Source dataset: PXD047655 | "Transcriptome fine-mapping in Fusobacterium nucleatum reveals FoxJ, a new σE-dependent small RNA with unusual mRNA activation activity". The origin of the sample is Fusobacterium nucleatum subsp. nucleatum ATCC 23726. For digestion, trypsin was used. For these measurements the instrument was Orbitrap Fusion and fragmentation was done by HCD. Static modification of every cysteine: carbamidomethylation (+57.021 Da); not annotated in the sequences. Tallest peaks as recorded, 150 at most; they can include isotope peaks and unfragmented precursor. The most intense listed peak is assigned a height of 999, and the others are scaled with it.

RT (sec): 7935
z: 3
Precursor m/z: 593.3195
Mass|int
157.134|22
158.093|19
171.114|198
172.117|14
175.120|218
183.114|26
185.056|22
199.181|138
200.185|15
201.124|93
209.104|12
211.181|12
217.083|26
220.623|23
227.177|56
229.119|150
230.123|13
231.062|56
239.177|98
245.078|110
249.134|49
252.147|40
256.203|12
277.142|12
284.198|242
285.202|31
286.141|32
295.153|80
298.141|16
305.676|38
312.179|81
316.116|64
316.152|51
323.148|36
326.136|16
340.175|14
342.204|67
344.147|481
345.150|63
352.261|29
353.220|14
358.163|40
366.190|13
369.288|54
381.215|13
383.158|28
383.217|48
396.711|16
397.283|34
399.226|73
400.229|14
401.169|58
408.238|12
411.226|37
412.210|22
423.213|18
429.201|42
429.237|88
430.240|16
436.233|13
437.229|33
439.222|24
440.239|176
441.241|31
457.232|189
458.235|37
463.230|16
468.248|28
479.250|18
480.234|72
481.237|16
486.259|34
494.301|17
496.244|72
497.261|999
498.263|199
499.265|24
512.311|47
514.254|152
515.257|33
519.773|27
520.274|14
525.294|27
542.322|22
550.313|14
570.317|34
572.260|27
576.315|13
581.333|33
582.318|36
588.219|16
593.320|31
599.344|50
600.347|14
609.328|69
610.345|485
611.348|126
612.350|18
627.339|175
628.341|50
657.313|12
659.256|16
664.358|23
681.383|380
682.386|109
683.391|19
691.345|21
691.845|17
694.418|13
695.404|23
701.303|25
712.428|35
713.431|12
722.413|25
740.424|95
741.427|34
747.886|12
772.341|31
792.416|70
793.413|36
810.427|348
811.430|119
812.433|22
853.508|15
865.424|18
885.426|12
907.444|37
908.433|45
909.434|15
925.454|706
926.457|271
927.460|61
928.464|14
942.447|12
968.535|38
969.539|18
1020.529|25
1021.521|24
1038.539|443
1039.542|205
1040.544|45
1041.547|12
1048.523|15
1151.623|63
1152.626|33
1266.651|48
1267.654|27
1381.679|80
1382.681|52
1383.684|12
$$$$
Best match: IGLIDDIIDEALGGAHR
Conf.: very high, 99%
PTMs: none
Theoretical neutral mass: 1776.9370 Da
Error: -0.2 ppm
Explained intensity: 86%
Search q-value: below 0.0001
Source protein: Acetyl-coenzyme A carboxylase carboxyl transferase subunit alpha (accA, D5RC96)
Position in protein: 253-269
Measured neutral mass: 1776.937 Da
Stretches of unproven order: I1-G2
Matched peaks: 175.120 [y(1)], 312.179 [y(2)], 383.217 [y(3)], 440.239 [y(4)], 220.623 [y(4)++], 497.261 [y(5)], 249.134 [y(5)++], 610.345 [y(6)], 305.676 [y(6)++], 681.383 [y(7)], 810.427 [y(8)], 925.454 [y(9)], 463.230 [y(9)++], 1038.539 [y(10)], 519.773 [y(10)++], 1151.623 [y(11)], 576.315 [y(11)++], 1266.651 [y(12)], 1381.679 [y(13)], 691.345 [y(13)++], 747.886 [y(14)++], 171.114 [b(2)], 284.198 [b(3)], 397.283 [b(4)], 512.311 [b(5)], 627.339 [b(6)], 740.424 [b(7)], 853.508 [b(8)], 968.535 [b(9)], 158.093 [y(1)-NH3], 295.153 [y(2)-NH3], 366.190 [y(3)-NH3], 423.213 [y(4)-NH3], 480.234 [y(5)-NH3], 664.358 [y(7)-NH3], 792.416 [y(8)-H2O], 396.711 [y(8)-H2O++], 907.444 [y(9)-H2O], 908.433 [y(9)-NH3], 1020.529 [y(10)-H2O], 494.301 [b(5)-H2O], 609.328 [b(6)-H2O], 722.413 [b(7)-H2O], 256.203 [a(3)], 369.288 [a(4)], 599.344 [a(6)], 712.428 [a(7)], 593.320 [precursor+++], 199.181 [int. LI-CO], 201.124 [int. ID-CO], 209.104 [int. AH], 217.083 [int. DE-CO], 227.177 [int. LI], 229.119 [int. ID], 231.062 [int. DD], 245.078 [int. DE], 316.116 [int. DEA], 323.148 [int. GGAH], 342.204 [int. LID], 344.147 [int. IDD], 358.163 [int. IDE], 399.226 [int. GLID], 429.201 [int. IDEA], 457.232 [int. LIDD], 172.117 [b(2) M+1], 200.185 [int. LI-CO M+1], 230.123 [int. ID M+1], 285.202 [b(3) M+1], 345.150 [int. IDD M+1], 400.229 [int. GLID M+1], 441.241 [y(4) M+1], 458.235 [int. LIDD M+1], 481.237 [y(5)-NH3 M+1], 498.263 [y(5) M+1], 499.265 [y(5) M+2], 520.274 [y(10)++ M+1], 600.347 [a(6) M+1], 611.348 [y(6) M+1], 612.350 [y(6) M+2], 628.341 [b(6) M+1], 682.386 [y(7) M+1], 683.391 [y(7) M+2], 691.845 [y(13)++ M+1], 713.431 [a(7) M+1], 741.427 [b(7) M+1], 793.413 [y(8)-H2O M+1], 811.430 [y(8) M+1], 812.433 [y(8) M+2], 909.434 [y(9)-NH3 M+1], 926.457 [y(9) M+1], 927.460 [y(9) M+2], 928.464 [y(9) M+3], 969.539 [b(9) M+1], 1039.542 [y(10) M+1], 1040.544 [y(10) M+2], 1041.547 [y(10) M+3], 1152.626 [y(11) M+1], 1267.654 [y(12) M+1], 1382.681 [y(13) M+1], 1383.684 [y(13) M+2]